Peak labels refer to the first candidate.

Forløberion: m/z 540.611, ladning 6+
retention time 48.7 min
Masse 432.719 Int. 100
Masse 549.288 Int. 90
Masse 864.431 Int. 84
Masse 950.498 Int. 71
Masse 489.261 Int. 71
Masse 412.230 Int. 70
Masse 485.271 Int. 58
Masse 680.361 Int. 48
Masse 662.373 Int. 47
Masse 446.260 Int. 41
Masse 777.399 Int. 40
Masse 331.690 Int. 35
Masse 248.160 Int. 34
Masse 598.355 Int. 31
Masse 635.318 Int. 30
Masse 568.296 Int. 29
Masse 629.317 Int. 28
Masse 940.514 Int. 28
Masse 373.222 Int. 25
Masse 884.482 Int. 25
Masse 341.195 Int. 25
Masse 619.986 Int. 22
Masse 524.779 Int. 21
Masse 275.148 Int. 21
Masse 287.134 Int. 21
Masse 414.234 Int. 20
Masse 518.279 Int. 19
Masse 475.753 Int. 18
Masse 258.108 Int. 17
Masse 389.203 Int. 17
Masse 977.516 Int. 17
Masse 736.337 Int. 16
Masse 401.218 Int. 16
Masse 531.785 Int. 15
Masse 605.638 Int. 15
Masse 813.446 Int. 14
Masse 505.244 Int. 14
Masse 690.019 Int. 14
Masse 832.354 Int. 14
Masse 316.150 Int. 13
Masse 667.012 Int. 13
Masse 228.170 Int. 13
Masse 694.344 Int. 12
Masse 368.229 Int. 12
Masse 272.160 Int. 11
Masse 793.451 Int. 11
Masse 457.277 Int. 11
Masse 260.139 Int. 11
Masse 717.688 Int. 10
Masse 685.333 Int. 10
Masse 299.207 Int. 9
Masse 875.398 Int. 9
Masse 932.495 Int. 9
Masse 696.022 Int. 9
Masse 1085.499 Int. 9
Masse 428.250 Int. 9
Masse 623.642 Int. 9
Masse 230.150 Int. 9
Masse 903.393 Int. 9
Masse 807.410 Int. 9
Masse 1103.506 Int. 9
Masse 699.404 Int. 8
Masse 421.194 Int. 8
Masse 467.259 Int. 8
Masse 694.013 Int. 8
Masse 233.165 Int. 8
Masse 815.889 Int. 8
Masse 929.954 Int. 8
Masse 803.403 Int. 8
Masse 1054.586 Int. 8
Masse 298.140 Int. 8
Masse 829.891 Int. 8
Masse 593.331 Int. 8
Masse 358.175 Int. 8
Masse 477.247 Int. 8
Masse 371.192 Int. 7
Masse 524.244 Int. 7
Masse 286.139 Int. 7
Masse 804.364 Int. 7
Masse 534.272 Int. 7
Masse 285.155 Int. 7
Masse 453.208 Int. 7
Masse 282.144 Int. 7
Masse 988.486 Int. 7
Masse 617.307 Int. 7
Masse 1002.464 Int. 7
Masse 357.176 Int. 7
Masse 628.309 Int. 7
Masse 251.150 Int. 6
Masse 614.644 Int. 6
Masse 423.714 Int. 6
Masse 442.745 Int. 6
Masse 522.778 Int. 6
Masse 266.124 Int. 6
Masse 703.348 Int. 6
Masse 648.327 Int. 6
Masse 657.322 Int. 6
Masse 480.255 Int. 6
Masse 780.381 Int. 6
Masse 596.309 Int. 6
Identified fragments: no assignments
Interpretation: not identified
Neutral mass: 3237.622 Da

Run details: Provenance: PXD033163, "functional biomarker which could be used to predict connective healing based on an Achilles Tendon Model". Origin (species): Homo sapiens. Sample conditions: material: Achilles tendon biopsy; clinical group: acute Achilles tendon rupture; method: C18 nanoLC, Q Exactive HF, data-dependent HCD. Digested with trypsin. Fragmentation mode: HCD.